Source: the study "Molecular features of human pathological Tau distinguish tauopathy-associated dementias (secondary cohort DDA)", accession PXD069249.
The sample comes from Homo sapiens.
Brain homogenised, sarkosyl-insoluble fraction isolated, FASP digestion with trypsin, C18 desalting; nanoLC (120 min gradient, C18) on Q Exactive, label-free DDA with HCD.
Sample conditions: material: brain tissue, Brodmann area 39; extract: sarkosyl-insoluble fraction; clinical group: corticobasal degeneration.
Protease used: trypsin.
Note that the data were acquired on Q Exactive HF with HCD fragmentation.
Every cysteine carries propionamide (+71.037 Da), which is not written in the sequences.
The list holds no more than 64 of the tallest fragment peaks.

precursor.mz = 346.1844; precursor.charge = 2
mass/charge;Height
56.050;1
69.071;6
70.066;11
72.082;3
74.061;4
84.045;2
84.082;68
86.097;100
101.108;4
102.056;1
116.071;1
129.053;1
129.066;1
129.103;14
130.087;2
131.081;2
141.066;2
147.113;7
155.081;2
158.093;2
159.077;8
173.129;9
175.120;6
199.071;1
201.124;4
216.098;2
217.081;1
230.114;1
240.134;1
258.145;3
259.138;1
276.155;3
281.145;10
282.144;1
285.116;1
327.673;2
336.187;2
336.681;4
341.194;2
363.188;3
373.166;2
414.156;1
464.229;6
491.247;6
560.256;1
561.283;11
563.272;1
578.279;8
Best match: ISGASEK, very high, 99%
Modifications: none
Calculated mass: 690.3548 Da
Precursor error: -0.8 ppm
Backbone bonds with an ion: 6 of 6
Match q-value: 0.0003
Neutral mass: 690.354 Da
Residues the ladder does not order: none
What each peak is: imm E-H2O = 84.045; imm K-NH3 = 84.082; imm L/I = 86.097; imm K = 101.108; imm E = 102.056; int GA = 129.066; y_1-H2O = 129.103; y_1-NH3 = 130.087; int AS-CO = 131.081; int AS-H2O = 141.066; y_1 = 147.113; int AS = 159.077; a_2 = 173.129; int SE-H2O = 199.071; b_2 = 201.124; int SGA = 216.098; int SE = 217.081; b_3-H2O = 240.134; b_3 = 258.145; y_2 = 276.155; y_3 = 363.188; y_5 = 491.247; y_6 = 578.279